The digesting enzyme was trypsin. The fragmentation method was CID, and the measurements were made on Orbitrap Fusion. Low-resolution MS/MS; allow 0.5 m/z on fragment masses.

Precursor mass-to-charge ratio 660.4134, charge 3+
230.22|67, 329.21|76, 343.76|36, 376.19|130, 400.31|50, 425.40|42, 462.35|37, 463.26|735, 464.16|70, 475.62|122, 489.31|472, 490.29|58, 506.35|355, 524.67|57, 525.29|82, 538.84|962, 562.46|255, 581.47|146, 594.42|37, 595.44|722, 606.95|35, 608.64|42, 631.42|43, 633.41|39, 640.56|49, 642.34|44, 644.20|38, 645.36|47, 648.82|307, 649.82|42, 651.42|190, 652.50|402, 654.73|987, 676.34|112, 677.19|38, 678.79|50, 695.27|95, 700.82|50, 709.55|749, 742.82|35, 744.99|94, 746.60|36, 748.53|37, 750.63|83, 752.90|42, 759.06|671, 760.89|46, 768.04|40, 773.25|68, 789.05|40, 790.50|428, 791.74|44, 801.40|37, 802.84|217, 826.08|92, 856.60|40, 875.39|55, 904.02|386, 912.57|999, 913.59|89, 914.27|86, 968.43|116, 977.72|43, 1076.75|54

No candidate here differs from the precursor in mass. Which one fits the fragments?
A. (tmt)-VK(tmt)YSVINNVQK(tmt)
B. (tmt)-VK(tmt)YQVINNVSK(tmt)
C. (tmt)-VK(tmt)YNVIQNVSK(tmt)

Choice B, (tmt)-VK(tmt)YQVINNVSK(tmt).

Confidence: confident, 99%
Peaks accounted for: parent-H2O^3 654.73; b5^2 538.84; b8^2 709.55; y2 463.26; b6^2 595.44; b9^2 759.06; b4^2 489.31; y5 790.50; b7^2 652.50; y3 562.46; b10^2 802.84; y1 376.19; y4 676.34; y10^2 826.08; b1 329.21; y2 isotope 464.16; b5 1076.75; b4 977.72; b3^2 425.40; y4 isotope 677.19; b2^2 343.76